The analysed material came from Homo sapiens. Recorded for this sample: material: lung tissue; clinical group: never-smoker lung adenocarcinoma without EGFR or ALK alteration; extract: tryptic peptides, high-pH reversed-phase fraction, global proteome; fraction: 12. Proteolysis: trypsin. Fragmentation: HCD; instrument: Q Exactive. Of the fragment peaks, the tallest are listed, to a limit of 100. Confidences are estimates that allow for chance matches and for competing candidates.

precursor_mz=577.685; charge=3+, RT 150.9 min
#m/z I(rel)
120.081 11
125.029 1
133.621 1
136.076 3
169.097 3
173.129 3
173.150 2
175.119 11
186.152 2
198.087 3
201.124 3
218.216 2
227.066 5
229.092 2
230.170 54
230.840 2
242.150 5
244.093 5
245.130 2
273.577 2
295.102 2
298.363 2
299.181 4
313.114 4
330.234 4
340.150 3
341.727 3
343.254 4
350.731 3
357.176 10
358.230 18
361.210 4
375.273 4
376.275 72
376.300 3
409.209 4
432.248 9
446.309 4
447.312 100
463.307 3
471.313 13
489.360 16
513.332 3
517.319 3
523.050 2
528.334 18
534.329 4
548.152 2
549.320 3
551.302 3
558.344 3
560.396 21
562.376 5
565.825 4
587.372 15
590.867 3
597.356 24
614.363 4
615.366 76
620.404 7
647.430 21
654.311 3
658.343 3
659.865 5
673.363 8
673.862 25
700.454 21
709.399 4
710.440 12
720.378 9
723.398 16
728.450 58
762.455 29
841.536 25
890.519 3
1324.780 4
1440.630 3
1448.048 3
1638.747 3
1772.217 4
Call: [TMT6plex]-QLGSILQDSLAK[TMT6plex]
Reliability: firm, 99%
Mods: a TMT 6/10/11-plex tag on the N-terminus and a TMT 6/10/11-plex tag on K12
Molecular formula: C71[13C]8H137N17[15N]2O23
Calculated monoisotopic mass: 1730.0344 Da
Explained intensity: 70%
Source protein: Pericentriolar material 1 protein (PCM1, Q15154)
Position in protein: 1648-1659
Organism: Homo sapiens
Measured neutral mass: 1730.033 Da
Ions assigned:
| m/z | ion |
|---|---|
| 376.275 | y1 |
| 447.312 | y2 |
| 560.396 | y3 |
| 647.430 | y4 |
| 762.455 | y5 |
| 890.519 | y6 |
| 358.230 | b1 |
| 471.313 | b2 |
| 528.334 | b3 |
| 615.366 | b4 |
| 728.450 | b5 |
| 841.536 | b6 |
| 597.356 | b4-H2O |
| 710.440 | b5-H2O |
| 330.234 | a1 |
| 587.372 | a4 |
| 700.454 | a5 |
| 173.129 | internal-SI-CO |
| 201.124 | internal-SI |
| 242.150 | internal-LQ |
| 244.093 | internal-QD |
| 357.176 | internal-LQD |
| 230.170 | intact tag |